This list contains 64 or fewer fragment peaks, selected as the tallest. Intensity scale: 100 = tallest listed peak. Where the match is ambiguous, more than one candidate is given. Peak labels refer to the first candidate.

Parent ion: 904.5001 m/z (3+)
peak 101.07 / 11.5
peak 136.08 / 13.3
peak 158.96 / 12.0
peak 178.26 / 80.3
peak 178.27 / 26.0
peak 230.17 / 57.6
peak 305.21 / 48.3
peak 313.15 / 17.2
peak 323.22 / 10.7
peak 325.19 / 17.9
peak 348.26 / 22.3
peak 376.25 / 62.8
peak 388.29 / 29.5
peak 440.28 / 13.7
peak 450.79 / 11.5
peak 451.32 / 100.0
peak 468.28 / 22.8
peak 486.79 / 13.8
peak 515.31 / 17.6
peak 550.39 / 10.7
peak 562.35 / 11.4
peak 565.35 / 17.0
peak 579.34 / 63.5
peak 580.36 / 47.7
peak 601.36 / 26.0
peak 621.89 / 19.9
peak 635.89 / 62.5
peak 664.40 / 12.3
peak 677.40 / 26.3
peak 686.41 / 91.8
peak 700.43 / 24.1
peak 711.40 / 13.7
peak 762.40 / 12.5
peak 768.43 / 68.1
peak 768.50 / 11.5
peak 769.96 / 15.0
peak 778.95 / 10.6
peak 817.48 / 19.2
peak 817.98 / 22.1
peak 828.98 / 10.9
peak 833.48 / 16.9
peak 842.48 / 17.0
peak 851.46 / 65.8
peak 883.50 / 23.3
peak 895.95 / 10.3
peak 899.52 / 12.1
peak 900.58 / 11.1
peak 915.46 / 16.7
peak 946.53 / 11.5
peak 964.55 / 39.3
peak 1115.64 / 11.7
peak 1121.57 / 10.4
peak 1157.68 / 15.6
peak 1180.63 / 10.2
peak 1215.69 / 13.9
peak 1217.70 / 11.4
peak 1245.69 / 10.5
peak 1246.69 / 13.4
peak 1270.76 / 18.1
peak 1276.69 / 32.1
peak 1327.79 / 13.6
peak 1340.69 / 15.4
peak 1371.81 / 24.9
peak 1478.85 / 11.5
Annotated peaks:
  451.32 y1 +K[+304.2071]
  580.36 y2 +E
  711.40 y3 +M
  768.43 y4 +G
  915.46 y5 +M[+15.9949]
  1340.69 y9
  468.28 b1 +[+304.2071]-Y
  900.58 b2 +K[+304.2071]
  450.79 b2^2+
  515.31 b3^2+ +E
  1157.68 b4 +Q
  579.34 b4^2+
  1270.76 b5 +L
  635.89 b5^2+
  1371.81 b6 +T
  686.41 b6^2+
  842.48 b9^2+ +PSQ
  562.35 y2-H2O
  851.46 y5-CH4SO
  964.55 y6-CH4SO
  1276.69 y9-CH4SO
  677.40 b6-H2O^2+
  833.48 b9-H2O^2+
  440.28 a1
  313.15 internal-PSQ
  101.07 imm Q
  136.08 imm Y
  305.21 whole tag
Top hit: [+304.2071]-YK[+304.2071]EQLTPSQLM[+15.9949]GMEK[+304.2071]
Chance of being right: 0.99
Also possible: none found
Mods: a TMTpro tag on the N-terminus, a TMTpro tag on K2, oxidation on M11 and a TMTpro tag on K15
Chemical formula: C101[13C]21H202N22[15N]6O35S2
Theoretical neutral mass: 2710.4855 Da
Precursor error: -2.6 ppm
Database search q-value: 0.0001
From protein: Transcription factor A, mitochondrial (Tfam, P40630)
Residues: 116-130
Protein's organism: Mus musculus
Neutral mass: 2710.478 Da

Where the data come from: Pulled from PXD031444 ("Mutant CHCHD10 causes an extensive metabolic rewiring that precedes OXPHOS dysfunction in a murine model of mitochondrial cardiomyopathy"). The material is from Mus musculus. Sample conditions: material: heart. The digest was prepared with trypsin. Acquisition: HCD on Orbitrap Fusion Lumos.